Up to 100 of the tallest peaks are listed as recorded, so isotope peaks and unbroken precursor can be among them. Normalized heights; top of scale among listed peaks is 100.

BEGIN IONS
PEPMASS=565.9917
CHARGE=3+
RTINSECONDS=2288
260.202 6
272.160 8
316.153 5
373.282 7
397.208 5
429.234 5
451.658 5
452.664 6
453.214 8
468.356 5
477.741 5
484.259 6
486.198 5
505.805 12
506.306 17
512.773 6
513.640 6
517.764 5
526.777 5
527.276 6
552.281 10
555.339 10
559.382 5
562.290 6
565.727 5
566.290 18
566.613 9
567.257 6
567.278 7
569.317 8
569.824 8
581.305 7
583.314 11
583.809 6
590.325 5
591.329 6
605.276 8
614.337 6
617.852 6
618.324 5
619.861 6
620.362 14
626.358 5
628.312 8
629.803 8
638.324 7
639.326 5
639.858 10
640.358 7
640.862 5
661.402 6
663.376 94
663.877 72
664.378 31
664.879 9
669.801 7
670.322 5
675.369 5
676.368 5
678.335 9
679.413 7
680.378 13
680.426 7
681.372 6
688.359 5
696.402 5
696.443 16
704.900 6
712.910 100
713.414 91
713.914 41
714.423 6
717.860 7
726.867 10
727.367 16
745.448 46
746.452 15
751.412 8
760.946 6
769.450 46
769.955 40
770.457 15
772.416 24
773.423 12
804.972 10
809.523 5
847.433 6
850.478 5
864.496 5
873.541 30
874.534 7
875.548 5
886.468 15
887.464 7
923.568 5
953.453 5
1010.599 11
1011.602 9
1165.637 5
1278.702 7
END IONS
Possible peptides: no confident match

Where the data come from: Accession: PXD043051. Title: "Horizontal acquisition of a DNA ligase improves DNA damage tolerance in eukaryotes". Derived from Adineta vaga. Sample details: material: whole animal soluble protein extract. The proteins were cleaved with trypsin. The instrument used was timsTOF Pro.